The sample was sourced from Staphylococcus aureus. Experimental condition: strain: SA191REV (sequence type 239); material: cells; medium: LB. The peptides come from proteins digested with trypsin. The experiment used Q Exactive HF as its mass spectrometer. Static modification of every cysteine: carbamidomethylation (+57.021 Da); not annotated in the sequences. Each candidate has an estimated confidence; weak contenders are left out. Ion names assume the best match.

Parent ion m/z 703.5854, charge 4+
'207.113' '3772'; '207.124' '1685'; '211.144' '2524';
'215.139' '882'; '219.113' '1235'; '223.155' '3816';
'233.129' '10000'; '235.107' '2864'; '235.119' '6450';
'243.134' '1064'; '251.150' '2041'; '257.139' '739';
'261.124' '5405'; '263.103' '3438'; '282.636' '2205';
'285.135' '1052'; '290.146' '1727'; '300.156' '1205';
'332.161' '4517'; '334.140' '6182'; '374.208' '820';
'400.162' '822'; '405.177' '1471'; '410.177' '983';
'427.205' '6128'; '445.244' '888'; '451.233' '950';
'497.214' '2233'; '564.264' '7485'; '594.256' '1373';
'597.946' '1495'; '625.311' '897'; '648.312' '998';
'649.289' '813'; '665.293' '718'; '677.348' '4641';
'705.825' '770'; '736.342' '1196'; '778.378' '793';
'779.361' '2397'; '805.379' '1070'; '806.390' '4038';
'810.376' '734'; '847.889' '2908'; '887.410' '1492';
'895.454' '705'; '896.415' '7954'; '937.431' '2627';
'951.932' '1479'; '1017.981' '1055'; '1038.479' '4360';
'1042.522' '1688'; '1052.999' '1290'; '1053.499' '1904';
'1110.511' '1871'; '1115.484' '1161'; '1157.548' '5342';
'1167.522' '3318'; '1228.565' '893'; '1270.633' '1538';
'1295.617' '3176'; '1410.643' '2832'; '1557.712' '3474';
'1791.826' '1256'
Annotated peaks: {"y2": 290.146, "y3": 427.205, "y4": 564.264, "y4^2": 282.636, "y5": 677.348, "y6": 806.390, "y7": 937.431, "y8": 1038.479, "y9": 1167.522, "y10": 1295.617, "y10^2": 648.312, "y11": 1410.643, "y11^2": 705.825, "y12": 1557.712, "y12^2": 779.361, "y13^2": 847.889, "y14": 1791.826, "y14^2": 896.415, "y14^3": 597.946, "y17^2": 1052.999, "y18^2": 1110.511, "b2": 211.144, "b3": 374.208, "b4": 445.244, "b7": 778.378, "y3-NH3": 410.177, "y15-H2O^2": 951.932, "int. YA-CO": 207.113, "int. PH-CO": 207.124, "int. LE-CO": 215.139, "int. AF": 219.113, "int. IH-CO": 223.155, "int. PY-CO": 233.129, "int. YA": 235.107, "int. PH": 235.119, "int. LE": 243.134, "int. IH": 251.150, "int. HF-CO": 257.139, "int. PY": 261.124, "int. FD": 263.103, "int. HF": 285.135, "int. DAL": 300.156, "int. PYA": 332.161, "int. AFD": 334.140, "int. HFD": 400.162, "int. AFDA": 405.177, "int. PHFD": 497.214, "int. PYAFD": 594.256, "int. PHFDK": 625.311, "int. PYAFDA": 665.293, "y17^2+i": 1053.499}
Peptide call: LPYAFDALEPHFDKETMEIHHDR (0.99)
Mods: none | Chemical formula: C127H183N33O38S | Calculated monoisotopic mass: 2810.3122 Da | Error: +0.1 ppm | Matched intensity: 88% | Bond coverage: 19 of 22 | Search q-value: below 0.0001 | Neutral mass: 2810.312 Da | Order not shown by the fragments: L1-P2, L8-E9, D22-R23